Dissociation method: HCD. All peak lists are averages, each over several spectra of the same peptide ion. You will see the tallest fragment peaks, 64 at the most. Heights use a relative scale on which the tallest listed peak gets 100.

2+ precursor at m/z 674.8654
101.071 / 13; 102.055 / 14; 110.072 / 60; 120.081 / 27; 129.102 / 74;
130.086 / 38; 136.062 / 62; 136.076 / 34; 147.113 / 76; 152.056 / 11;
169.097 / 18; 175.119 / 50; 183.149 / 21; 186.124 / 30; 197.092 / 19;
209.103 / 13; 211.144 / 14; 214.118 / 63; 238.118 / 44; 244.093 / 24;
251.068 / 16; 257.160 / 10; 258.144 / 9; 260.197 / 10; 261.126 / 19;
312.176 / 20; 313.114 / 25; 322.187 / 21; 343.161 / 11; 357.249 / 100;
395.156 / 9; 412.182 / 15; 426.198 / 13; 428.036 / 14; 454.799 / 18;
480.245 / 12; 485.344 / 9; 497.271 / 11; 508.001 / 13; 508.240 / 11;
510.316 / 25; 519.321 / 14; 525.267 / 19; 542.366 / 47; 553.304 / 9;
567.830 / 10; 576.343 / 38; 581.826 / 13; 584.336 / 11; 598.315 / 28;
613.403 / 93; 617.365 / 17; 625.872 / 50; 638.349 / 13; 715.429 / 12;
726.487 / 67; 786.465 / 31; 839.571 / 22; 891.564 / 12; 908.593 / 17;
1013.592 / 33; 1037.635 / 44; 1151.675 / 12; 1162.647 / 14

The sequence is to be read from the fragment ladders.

The precursor's neutral mass is 1347.716 Da, given m/z 674.8654 and charge 2+.

y fragments, read from the C-terminus, starting with one water and one proton (19.018):
y1 147.113: +128.095 = K
y2 260.197: +113.084 = L/I
y3 357.249: +97.052 = P
y4 485.344: +128.095 = K
y5 542.366: +57.022 = G
y6 613.403: +71.037 = A
y7 726.487: +113.084 = L/I
y8 839.571: +113.084 = L/I
From the final y ion to the whole peptide (MH+): 509.15 = a gap, left open

The b-ion series, read from the N-terminus, with a start of 1.007 (one proton):
b2 214.118: +213.111 = a gap that may be G + R, or N + V (this step gives no order)
b3 343.161: +129.043 = E

b 343.161 plus y 839.571 differs from the neutral mass plus two protons by 167.00 = S(+79.97)

Result: [gap 213.111]ES(+79.97)LLAGKPLK, incomplete where a mass is shown. Read L as L or I.

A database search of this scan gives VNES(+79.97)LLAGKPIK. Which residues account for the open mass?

213.111 = VN (calculated 213.111)
Total: 1347.716 Da calculated, 1347.716 Da from the precursor.

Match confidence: 99%
Assignments:
y3 357.249
y6 613.403
y1 147.113
y1-H2O 129.102
y7 726.487
b2 214.118
precursor-H3PO4++ 625.872
y5 542.366
y10-H3PO4 1037.635
y1-NH3 130.086
y11-H3PO4++ 576.343
a2 186.124
int. NE 244.093
y8 839.571
int. PI-CO 183.149
b2-NH3 197.092
b5-H3PO4 525.267
y9-H3PO4++ 454.799
y9-H3PO4 908.593
b4-H3PO4 412.182
y10-H3PO4++ 519.321
int. PI 211.144
immonium E 102.055
b6-H3PO4 638.349
y11-H3PO4 1151.675
b3 343.161
int. AGK 257.160
y2 260.197
y4 485.344